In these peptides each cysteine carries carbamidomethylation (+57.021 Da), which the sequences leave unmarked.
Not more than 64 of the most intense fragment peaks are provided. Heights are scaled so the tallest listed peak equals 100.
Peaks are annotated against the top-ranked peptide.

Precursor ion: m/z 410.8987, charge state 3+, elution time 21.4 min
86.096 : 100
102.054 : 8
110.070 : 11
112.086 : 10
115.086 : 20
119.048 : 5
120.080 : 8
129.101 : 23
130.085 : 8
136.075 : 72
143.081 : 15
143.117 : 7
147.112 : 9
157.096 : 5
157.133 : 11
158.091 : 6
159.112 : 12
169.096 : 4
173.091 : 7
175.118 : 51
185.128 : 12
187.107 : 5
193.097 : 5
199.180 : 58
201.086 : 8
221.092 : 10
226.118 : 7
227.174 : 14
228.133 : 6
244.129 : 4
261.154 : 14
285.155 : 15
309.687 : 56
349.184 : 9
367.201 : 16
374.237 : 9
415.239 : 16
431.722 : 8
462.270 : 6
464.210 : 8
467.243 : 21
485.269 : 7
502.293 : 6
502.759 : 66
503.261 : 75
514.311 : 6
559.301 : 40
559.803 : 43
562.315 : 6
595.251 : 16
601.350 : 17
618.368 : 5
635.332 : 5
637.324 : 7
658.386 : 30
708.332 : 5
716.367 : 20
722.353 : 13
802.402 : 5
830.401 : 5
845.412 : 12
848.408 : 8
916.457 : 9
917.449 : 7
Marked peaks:
175.118: y1 +R
618.368: y5
309.687: y5^2+
367.201: y6^2+ +D
431.722: y7^2+ +E
467.243: y8^2+ +A
502.759: y9^2+ +A
559.301: y10^2+ +L
227.174: b2 +IL
158.091: y1-NH3
415.239: y3-NH3
514.311: y4-NH3
716.367: y6-NH3
845.412: y7-NH3
199.180: a2
115.086: int AA-CO
143.081: int AA
157.133: int LA-CO
159.112: int SV-CO
169.096: int SV-H2O
173.091: int AE-CO
185.128: int LA
187.107: int SV
201.086: int AE
86.096: imm. L/I
102.054: imm. E
112.086: imm. R-NH3
503.261: y9^2+ iso1
559.803: y10^2+ iso1
Best hit: ILAAEDSVTRR
Certainty: high, 99%
Other possibilities: none in contention
PTMs: none; Monoisotopic mass: 1229.6728 Da; Bond coverage: 7 of 10; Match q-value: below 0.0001; Protein: Cytochrome p450 superfamily protein (TGME49_315770, S8EQL7); Position in protein: 337-347; Organism: Toxoplasma gondii; Observed mass: 1229.674 Da; Order not shown by the fragments: S7-R10

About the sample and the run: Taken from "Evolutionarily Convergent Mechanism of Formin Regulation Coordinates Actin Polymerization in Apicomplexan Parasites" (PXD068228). Sample species: Toxoplasma gondii ME49. Sample conditions: strain: ME49; extract: in-gel tryptic digest. The peptides come from proteins digested with trypsin. The mass spectrometer was Orbitrap Eclipse.